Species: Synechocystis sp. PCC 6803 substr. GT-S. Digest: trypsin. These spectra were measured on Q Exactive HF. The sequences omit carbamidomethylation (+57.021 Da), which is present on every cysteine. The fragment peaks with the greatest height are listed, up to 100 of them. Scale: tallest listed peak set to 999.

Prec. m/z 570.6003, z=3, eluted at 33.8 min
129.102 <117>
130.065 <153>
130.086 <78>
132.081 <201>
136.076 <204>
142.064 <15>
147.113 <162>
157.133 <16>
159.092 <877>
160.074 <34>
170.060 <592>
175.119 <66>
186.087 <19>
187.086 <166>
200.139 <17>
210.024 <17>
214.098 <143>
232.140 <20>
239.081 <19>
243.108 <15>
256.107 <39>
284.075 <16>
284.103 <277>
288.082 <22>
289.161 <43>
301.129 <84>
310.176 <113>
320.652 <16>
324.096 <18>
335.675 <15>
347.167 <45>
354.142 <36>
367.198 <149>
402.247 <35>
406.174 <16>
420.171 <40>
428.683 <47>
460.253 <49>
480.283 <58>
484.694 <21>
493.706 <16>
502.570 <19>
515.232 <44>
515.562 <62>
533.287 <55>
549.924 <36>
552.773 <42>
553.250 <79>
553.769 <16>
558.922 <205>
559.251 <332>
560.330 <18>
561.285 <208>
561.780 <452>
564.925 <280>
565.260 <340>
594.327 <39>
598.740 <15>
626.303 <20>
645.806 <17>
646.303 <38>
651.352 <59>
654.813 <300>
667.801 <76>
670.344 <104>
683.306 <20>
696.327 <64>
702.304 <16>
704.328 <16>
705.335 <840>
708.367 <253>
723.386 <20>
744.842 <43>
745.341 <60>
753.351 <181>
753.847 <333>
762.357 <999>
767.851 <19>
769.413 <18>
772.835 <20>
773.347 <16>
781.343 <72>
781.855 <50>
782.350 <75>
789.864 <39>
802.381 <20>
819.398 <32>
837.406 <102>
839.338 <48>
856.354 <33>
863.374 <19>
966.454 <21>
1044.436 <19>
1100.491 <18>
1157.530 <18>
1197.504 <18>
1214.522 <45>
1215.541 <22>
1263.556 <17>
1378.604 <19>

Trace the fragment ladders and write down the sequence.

The precursor appears at m/z 570.6003 with charge 3+; its neutral mass is 1708.779 Da.

Take water plus a proton (19.018) as the start and read the y series from the C-terminus:
y1 147.113: +128.095 = K
y2 310.176: +163.063 = Y
y3 367.198: +57.022 = G
y4 480.283: +113.085 = L/I
y5 594.327: +114.044 = N
y6 651.352: +57.025 = G
y7 708.367: +57.015 = G
y8 837.406: +129.039 = E
y9 966.454: +129.048 = E
Delta (MH+ - last y): 743.33 = residues left unassigned

These singly charged ions give only part of the sequence: <gap 743.33>EEGGNLGYK. L stands for leucine or isoleucine, which have the same mass.

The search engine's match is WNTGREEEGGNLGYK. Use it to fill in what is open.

WNTGRE accounts for the 743.33 gap (calc. 743.335).
Calculated mass 1708.781 Da; observed 1708.779 Da.

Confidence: high, 99%
Peak assignments:
y1-H2O	129.10
y1-NH3	130.09
Imm-Y	136.08
y1	147.11
Imm-W	159.09
b2-NH3	284.10
b2	301.13
y2	310.18
y3	367.20
b7-NH3^2	428.68
y4	480.28
prec-NH3^3	564.93
prec-NH3^3 isotope	565.26
y5	594.33
y11^2	626.30
y12-H2O^2	645.81
y12-NH3^2	646.30
y6	651.35
y12^2	654.81
y13-H2O^2	696.33
y13^2	705.34
y7	708.37
y14-H2O^2	753.35
y14-NH3^2	753.85
y14^2	762.36
b14-H2O^2	773.35
b14^2	782.35
y8-H2O	819.40
y8	837.41
b7-NH3	856.35
y9	966.45